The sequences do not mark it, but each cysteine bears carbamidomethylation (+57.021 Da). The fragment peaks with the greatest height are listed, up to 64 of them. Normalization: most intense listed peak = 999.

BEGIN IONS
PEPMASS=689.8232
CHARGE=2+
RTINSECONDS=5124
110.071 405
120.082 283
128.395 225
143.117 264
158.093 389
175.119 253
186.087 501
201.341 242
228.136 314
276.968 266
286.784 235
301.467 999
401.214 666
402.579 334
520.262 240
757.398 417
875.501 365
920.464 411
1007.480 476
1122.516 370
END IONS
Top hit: NAADSYAWVPER
Confidence: almost certain, 99%
Modifications: none
Explained intensity: 39%
Backbone bonds with an ion: 6 of 11
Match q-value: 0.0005
Taxon: Sus scrofa
Residues whose order the peaks leave open: N1-A2, D4-S5, A7-V9, P10-E11
Annotated peaks: 158.093 is a2, 175.119 is y1, 186.087 is b2, 401.214 is y3, 757.398 is y6, 920.464 is y7, 1122.516 is y9

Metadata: In terms of species, the sample is from Sus scrofa domesticus. Digestion was done with trypsin. Mass spectrometer: Q Exactive HF. Fragmentation method: HCD.